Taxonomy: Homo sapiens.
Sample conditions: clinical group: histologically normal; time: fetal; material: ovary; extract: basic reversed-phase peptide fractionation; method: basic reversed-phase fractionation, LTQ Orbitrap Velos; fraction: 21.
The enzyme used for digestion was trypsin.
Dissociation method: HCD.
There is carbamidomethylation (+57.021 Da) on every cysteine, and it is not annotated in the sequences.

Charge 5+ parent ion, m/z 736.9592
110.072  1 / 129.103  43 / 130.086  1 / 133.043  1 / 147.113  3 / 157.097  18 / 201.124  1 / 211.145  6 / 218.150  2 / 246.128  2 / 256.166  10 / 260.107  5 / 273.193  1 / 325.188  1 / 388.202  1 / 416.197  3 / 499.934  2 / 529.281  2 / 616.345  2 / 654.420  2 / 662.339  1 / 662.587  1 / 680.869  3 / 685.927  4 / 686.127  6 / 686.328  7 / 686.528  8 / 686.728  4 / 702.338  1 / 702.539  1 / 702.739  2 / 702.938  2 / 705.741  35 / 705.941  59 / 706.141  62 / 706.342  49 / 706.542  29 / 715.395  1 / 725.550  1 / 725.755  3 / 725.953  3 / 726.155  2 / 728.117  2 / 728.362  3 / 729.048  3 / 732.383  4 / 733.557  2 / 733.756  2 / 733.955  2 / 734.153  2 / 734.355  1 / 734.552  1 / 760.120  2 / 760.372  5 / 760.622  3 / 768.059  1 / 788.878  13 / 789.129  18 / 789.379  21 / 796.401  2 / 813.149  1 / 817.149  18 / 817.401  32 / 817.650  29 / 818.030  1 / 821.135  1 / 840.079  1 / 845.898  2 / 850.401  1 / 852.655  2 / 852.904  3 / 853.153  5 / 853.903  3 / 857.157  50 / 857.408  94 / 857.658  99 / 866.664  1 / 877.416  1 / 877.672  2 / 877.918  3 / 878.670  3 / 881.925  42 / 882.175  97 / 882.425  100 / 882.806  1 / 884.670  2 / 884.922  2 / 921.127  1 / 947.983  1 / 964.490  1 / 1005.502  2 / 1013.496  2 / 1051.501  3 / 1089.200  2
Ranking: {"GVVCIDEFDKMSDMDRTAIHEVMEQGRVTIAK": "90%"}
PTMs: only the fixed ones; Precursor mass error: +3.5 ppm; Explained intensity: 32%; Bonds covered: 14 of 31; Source protein: DNA replication licensing factor MCM3 (MCM3, P25205); Location: 404-435; Taxon: Homo sapiens
Fragment assignments:
- 110.072: imm H
- 129.103: a2
- 130.086: y1-17
- 133.043: imm C(cam)
- 147.113: y1
- 157.097: b2
- 201.124: y2-17
- 218.150: y2
- 256.166: b3
- 388.202: a4
- 416.197: b4
- 499.934: y13(3+)
- 529.281: b5
- 616.345: y11(2+)
- 680.869: y12(2+)
- 685.927: y29(5+)
- 686.127: y29(5+) isotope
- 686.328: y29(5+) 2nd isotope
- 686.528: y29(5+) 3rd isotope
- 705.741: y30(5+)
- 705.941: y30(5+) isotope
- 706.141: y30(5+) 2nd isotope
- 706.342: y30(5+) 3rd isotope
- 725.550: y31(5+)
- 725.755: y31(5+) isotope
- 725.953: y31(5+) 2nd isotope
- 726.155: y31(5+) 3rd isotope
- 729.048: y19(3+)
- 733.557: p-17(5+)
- 733.756: p-17(5+) isotope
- 733.955: p-17(5+) 2nd isotope
- 734.153: p-17(5+) 3rd isotope
- 796.401: y21(3+)
- 840.079: y22(3+)
- 921.127: y24(3+)
- 1051.501: y27(3+)
- 1089.200: y28(3+)